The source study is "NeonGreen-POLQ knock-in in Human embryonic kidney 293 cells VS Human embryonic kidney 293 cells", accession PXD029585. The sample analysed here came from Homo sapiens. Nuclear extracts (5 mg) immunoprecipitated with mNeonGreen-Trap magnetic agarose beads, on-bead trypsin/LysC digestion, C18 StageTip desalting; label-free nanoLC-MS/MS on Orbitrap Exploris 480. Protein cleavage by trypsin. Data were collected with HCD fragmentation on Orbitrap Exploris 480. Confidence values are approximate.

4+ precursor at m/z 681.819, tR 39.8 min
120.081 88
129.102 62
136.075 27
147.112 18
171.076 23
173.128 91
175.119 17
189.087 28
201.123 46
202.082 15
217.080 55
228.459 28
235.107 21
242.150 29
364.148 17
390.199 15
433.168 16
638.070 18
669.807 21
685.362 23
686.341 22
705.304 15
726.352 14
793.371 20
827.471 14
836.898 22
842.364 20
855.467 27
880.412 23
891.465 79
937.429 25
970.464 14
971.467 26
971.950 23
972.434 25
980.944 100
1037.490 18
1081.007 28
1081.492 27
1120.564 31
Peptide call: TDFSLSISNSSDVSAKDKHAEDNEK, 99%
Mods: none
Chemical formula: C112H178N32O47
Theoretical neutral mass: 2723.2522 Da
Cleavages seen: 15 of 24
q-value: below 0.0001
From protein: Nucleolar protein 8 (NOL8, Q76FK4)
Position in protein: 736-760
Neutral mass: 2723.247 Da
Order not shown by the fragments: T1-D2, S4-L5, D12-V13, S14-D17, A20-D22, N23-E24
Marked peaks: y1+ 147.112, y3+ 390.199, y6+ 705.304, y7+ 842.364, y8+ 970.464, y12++ 686.341, y14++ 793.371, y15++ 836.898, y16++ 880.412, y17++ 937.429, y18++ 980.944, y19++ 1037.490, y20++ 1081.007, b2+ 217.080, b3+ 364.148, y1-H2O+ 129.102, y18-H2O++ 971.950, y18-NH3++ 972.434, b4-H2O+ 433.168, a2+ 189.087, internal SL-CO 173.128, internal SL 201.123, internal SN 202.082, internal FS 235.107, imm. F 120.081